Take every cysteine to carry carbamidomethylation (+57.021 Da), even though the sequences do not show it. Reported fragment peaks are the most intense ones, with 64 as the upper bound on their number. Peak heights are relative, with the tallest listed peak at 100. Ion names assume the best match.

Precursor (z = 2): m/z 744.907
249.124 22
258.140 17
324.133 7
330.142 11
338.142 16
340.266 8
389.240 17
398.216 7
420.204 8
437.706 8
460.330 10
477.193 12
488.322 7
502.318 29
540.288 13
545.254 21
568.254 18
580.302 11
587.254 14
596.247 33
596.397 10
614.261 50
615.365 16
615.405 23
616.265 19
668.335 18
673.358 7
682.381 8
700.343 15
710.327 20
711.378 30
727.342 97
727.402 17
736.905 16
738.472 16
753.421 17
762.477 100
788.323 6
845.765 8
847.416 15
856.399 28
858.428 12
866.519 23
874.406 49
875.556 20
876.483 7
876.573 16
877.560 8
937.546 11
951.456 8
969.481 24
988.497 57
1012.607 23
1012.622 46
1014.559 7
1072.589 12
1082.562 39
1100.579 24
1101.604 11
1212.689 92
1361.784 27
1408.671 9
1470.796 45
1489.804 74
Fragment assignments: a2 249.124, y2-H2O 258.140, b3-H2O 330.142, int. AEH 338.142, y3 389.240, int. HIF 398.216, b7++ 437.706, b4 477.193, y4 502.318, b5-H2O 596.247, b5 614.261, y5 615.405, b6 727.342, y6 762.477, b7-H2O 856.399, b7 874.406, y7 875.556, b8-H2O 969.481, y8 1012.622, b9-H2O 1082.562, b9 1100.579, y10 1212.689
Possible identities:
* EFAEHIFLLIEK [near certain]
PTMs: none | Monoisotopic mass: 1487.8024 Da | Explained intensity: 52% | Bonds covered: 7 of 11 | Species: Mus musculus | Neutral mass: 1487.799 Da

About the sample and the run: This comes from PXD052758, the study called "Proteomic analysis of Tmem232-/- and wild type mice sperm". The analysed material came from Mus musculus. Digestion protease: trypsin. Mass spectrometer used: timsTOF Pro. Peaks come from MaxQuant's processed lists, in which most multiply charged fragments are given as 1+.